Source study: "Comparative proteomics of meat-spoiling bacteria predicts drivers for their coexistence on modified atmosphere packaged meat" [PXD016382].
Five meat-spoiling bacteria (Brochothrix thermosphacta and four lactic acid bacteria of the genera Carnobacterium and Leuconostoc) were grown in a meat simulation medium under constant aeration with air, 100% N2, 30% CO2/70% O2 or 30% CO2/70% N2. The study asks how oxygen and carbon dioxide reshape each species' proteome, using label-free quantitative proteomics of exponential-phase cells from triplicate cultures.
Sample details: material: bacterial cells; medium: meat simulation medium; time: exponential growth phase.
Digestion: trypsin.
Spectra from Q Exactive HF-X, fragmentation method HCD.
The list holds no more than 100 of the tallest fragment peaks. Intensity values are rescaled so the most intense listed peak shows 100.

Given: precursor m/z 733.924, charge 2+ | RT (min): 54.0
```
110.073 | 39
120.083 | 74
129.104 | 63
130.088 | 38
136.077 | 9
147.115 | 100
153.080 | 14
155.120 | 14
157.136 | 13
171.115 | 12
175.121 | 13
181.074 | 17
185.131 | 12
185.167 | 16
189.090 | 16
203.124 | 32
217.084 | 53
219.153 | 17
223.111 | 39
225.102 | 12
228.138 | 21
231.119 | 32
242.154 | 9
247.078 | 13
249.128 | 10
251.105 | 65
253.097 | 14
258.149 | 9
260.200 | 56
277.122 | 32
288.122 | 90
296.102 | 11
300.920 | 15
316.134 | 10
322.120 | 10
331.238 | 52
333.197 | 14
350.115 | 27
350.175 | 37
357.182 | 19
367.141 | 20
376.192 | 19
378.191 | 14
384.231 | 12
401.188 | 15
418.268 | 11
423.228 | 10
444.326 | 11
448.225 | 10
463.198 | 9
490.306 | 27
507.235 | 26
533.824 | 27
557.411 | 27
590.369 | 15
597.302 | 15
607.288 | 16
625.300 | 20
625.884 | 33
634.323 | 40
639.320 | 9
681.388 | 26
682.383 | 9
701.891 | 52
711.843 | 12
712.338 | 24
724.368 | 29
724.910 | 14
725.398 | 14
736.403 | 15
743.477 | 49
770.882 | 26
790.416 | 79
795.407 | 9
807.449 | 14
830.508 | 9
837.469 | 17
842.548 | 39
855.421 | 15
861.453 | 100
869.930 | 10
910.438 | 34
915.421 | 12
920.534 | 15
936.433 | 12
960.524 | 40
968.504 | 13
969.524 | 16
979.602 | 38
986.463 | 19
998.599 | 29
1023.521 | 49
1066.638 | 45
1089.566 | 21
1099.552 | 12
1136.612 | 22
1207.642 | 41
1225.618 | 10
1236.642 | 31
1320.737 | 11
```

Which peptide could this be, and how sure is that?
SEALSHVADLIALK
P(correct): 99%

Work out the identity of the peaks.
147.115 is y1, 260.200 is y2, 331.238 is y3, 444.326 is y4, 557.411 is y5, 743.477 is y7, 842.548 is y8, 979.602 is y9, 490.306 is y9++, 1066.638 is y10, 533.824 is y10++, 590.369 is y11++, 625.884 is y12++, 217.084 is b2, 288.122 is b3, 625.300 is b6, 724.368 is b7, 795.407 is b8, 910.438 is b9, 1023.521 is b10, 1136.612 is b11, 1207.642 is b12, 1320.737 is b13, 129.104 is y1-H2O, 130.088 is y1-NH3, 607.288 is b6-H2O, 189.090 is a2, 724.910 is precursor-H2O++, 725.398 is precursor-NH3++, 157.136 is int AL-CO, 171.115 is int VA, 185.131 is int AL, 225.102 is int SH, 110.073 is immonium H
Probably co-isolated: VMFEVAGVSEATAR, 2+, precursor 733.88. Ions: 175.121 is y1, 231.119 is b2, 378.191 is b3, 507.235 is b4, 634.323 is y6, 790.416 is y8, 861.453 is y9, 960.524 is y10, 1089.566 is y11, 1236.642 is y12